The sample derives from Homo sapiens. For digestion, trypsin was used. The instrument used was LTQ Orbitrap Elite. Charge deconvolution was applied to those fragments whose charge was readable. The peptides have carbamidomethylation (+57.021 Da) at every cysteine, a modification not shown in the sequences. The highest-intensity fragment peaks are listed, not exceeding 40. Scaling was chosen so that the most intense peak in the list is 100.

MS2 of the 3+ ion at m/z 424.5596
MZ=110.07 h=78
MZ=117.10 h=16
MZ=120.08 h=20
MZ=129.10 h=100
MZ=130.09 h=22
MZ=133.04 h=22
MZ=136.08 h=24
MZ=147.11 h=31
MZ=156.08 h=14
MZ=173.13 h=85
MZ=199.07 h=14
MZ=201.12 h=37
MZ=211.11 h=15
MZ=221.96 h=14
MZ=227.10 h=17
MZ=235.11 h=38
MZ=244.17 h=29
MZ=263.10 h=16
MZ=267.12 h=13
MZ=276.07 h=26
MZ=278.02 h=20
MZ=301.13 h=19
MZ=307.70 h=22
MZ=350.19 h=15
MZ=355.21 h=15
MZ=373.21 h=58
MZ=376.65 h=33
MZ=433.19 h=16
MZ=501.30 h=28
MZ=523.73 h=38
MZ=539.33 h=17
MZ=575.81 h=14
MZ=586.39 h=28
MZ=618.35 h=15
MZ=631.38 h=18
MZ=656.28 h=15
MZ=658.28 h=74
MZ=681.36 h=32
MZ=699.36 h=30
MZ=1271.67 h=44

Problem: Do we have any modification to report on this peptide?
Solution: No reportable modification.

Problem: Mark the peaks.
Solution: y1 +K 147.11, y3 +PE 373.21, y4 +K 501.30, y5++ +I 307.70, b2 +HY 301.13, b5 +ELD 658.28, y1-H2O 129.10, y1-NH3 130.09, parent 1271.67, imm. H 110.07, imm. Y 136.08

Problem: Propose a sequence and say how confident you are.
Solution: HYELDIKPEK (prob. 99%)

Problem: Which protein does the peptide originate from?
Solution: Protein argonaute-2 (AGO2, Q9UKV8), residues 56 to 65.

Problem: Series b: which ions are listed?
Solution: b2 and b5.